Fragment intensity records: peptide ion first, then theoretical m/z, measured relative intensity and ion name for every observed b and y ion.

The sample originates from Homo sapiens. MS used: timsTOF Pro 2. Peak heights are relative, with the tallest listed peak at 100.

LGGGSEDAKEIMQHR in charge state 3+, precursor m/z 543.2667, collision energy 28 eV
- 312.178; 5 = y2
- 372.188; 5 = b5
- 440.236; 7 = y3
- 471.253; 6 = y7++
- 472.720; 6 = b10++
- 506.771; 9 = y8++
- 529.262; 6 = b11++
- 564.285; 6 = y9++
- 571.277; 7 = y4
- 616.257; 6 = b7
- 628.806; 6 = y10++
- 672.322; 11 = y11++
- 684.361; 10 = y5
- 687.294; 6 = b8
- 700.833; 5 = y12++
- 729.344; 49 = y13++
- 757.854; 100 = y14++
- 813.404; 10 = y6
- 815.389; 4 = b9
- 941.499; 4 = y7
- 944.432; 5 = b10
- 1012.536; 5 = y8
- 1057.516; 2 = b11
- 1127.563; 4 = y9

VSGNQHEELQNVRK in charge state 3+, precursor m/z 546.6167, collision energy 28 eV
- 402.282; 7 = y3
- 441.191; 8 = b8++
- 486.231; 6 = b5
- 508.280; 6 = y8++
- 516.325; 4 = y4
- 576.810; 18 = y9++
- 623.290; 4 = b6
- 640.839; 6 = y10++
- 644.384; 9 = y5
- 697.860; 9 = y11++
- 726.371; 38 = y12++
- 746.369; 3 = b13++
- 752.332; 4 = b7
- 757.468; 4 = y6
- 769.887; 100 = y13++
- 881.375; 1 = b8
- 886.510; 5 = y7
- 994.459; 2 = b9
- 1015.553; 6 = y8
- 1152.612; 3 = y9

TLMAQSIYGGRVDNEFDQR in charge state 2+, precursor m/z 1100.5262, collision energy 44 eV
- 303.178; 99 = y2
- 418.204; 62 = y3
- 565.273; 13 = y4
- 694.315; 32 = y5
- 808.358; 41 = y6
- 1022.498; 33 = b10
- 1277.667; 100 = b12
- 1392.694; 27 = b13

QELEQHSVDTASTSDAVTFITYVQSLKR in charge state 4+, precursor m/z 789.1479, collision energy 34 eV
- 258.108; 40 = b2
- 371.193; 13 = b3
- 497.788; 50 = y8++
- 500.235; 34 = b4
- 554.330; 60 = y9++
- 584.267; 81 = b10++
- 619.786; 100 = b11++
- 627.864; 47 = y10++
- 631.389; 57 = y5
- 663.302; 72 = b12++
- 678.388; 74 = y11++
- 727.922; 48 = y12++
- 730.457; 50 = y6
- 763.440; 71 = y13++
- 765.353; 19 = b6
- 820.954; 72 = y14++
- 850.374; 69 = b16++
- 852.385; 53 = b7
- 864.470; 36 = y15++
- 893.520; 48 = y7
- 914.994; 47 = y16++
- 951.453; 38 = b8
- 958.510; 49 = y17++
- 994.028; 31 = y18++
- 994.568; 53 = y8
- 1044.552; 91 = y19++
- 1066.480; 53 = b9
- 1102.066; 47 = y20++
- 1107.652; 36 = y9
- 1151.600; 20 = y21++
- 1167.528; 10 = b10
- 1238.565; 40 = b11

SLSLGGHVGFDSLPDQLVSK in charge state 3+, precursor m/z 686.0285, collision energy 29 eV
- 234.145; 23 = y2
- 288.155; 34 = b3
- 393.721; 66 = y7++
- 574.356; 22 = y5
- 579.283; 45 = b12++
- 635.825; 28 = b13++
- 751.410; 30 = b8
- 786.436; 100 = y7
- 799.912; 44 = y15++
- 828.423; 29 = y16++
- 884.965; 37 = y17++
- 899.520; 11 = y8
- 928.481; 68 = y18++
- 955.486; 13 = b19++
- 986.552; 28 = y9
- 1070.526; 12 = b11
- 1157.559; 17 = b12
- 1270.643; 18 = b13

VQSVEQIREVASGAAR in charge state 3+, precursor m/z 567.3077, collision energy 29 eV
- 228.134; 33 = b2
- 374.215; 26 = y4
- 470.764; 37 = b8++
- 532.284; 35 = y6
- 535.285; 12 = b9++
- 579.323; 28 = y11++
- 620.338; 39 = b11++
- 631.352; 26 = y7
- 643.844; 40 = y12++
- 693.378; 26 = y13++
- 727.884; 17 = b14++
- 736.894; 100 = y14++
- 760.395; 9 = y8
- 784.420; 4 = b7
- 800.924; 30 = y15++

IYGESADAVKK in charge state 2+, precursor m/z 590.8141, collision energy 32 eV
- 275.208; 12 = y2
- 277.155; 19 = b2
- 334.176; 18 = b3
- 445.313; 12 = y4
- 463.219; 14 = b4
- 550.251; 14 = b5
- 560.340; 13 = y5
- 631.377; 6 = y6
- 718.409; 28 = y7
- 736.315; 14 = b7
- 807.352; 13 = b8
- 847.452; 10 = y8
- 904.473; 100 = y9
- 1034.515; 11 = b10
- 1067.537; 29 = y10

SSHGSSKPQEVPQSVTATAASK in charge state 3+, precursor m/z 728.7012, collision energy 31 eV
- 369.152; 21 = b4
- 530.785; 100 = y11++
- 548.304; 46 = y6
- 562.770; 63 = b11++
- 671.311; 47 = b7
- 718.842; 63 = b14++
- 748.420; 53 = y8
- 757.396; 53 = y15++
- 768.363; 60 = b8
- 835.452; 23 = y9
- 854.418; 40 = b17++
- 864.960; 16 = y17++
- 896.422; 53 = b9
- 936.987; 40 = y19++
- 1060.563; 30 = y11
- 1124.533; 18 = b11
- 1159.632; 24 = y12

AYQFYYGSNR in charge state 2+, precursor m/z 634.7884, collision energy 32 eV
- 363.166; 60 = b3
- 433.215; 58 = y4
- 510.235; 100 = b4
- 596.279; 47 = y5
- 673.298; 22 = b5
- 759.342; 83 = y6
- 836.361; 37 = b6
- 906.410; 54 = y7
- 1034.469; 26 = y8

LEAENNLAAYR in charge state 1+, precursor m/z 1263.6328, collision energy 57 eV
- 409.219; 18 = y3
- 443.214; 34 = b4
- 480.257; 28 = y4
- 593.341; 25 = y5
- 671.299; 32 = b6
- 707.383; 11 = y6
- 784.384; 8 = b7
- 821.426; 100 = y7
- 855.421; 11 = b8
- 926.458; 24 = b9
- 1021.506; 55 = y9
- 1089.521; 5 = b10
- 1150.549; 34 = y10

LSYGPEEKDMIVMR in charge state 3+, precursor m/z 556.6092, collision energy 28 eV
- 405.228; 44 = y3
- 421.208; 20 = b4
- 446.741; 26 = y7++
- 518.312; 23 = y4
- 575.783; 40 = y9++
- 624.310; 41 = y10++
- 649.352; 26 = y5
- 652.820; 82 = y11++
- 681.834; 37 = b12++
- 734.352; 100 = y12++
- 747.354; 29 = b13++
- 764.379; 65 = y6
- 777.868; 84 = y13++
- 892.474; 6 = y7
- 904.441; 31 = b8
- 1021.517; 13 = y8
- 1150.509; 5 = b10
- 1150.559; 18 = y9
- 1304.634; 5 = y11

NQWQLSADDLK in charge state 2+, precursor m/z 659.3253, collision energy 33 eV
- 243.109; 22 = b2
- 260.197; 26 = y2
- 375.224; 14 = y3
- 429.188; 29 = b3
- 490.251; 19 = y4
- 557.247; 24 = b4
- 561.288; 39 = y5
- 648.320; 100 = y6
- 670.331; 34 = b5
- 757.363; 22 = b6
- 761.404; 71 = y7
- 889.463; 94 = y8
- 943.427; 15 = b8
- 1058.454; 3 = b9
- 1075.542; 58 = y9

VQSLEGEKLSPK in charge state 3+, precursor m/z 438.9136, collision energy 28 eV
- 228.134; 10 = b2
- 244.166; 26 = y2
- 315.166; 14 = b3
- 331.198; 30 = y3
- 379.724; 23 = y7++
- 428.250; 16 = b4
- 436.230; 39 = b8++
- 444.245; 22 = y8++
- 444.282; 9 = y4
- 492.772; 17 = b9++
- 500.787; 21 = y9++
- 536.288; 7 = b10++
- 544.303; 27 = y10++
- 557.293; 14 = b5
- 572.377; 8 = y5
- 608.333; 13 = y11++
- 614.314; 12 = b6
- 701.419; 22 = y6
- 743.357; 3 = b7
- 758.441; 60 = y7
- 871.452; 7 = b8
- 887.483; 100 = y8
- 984.536; 4 = b9
- 1000.567; 8 = y9
- 1071.568; 13 = b10
- 1087.599; 7 = y10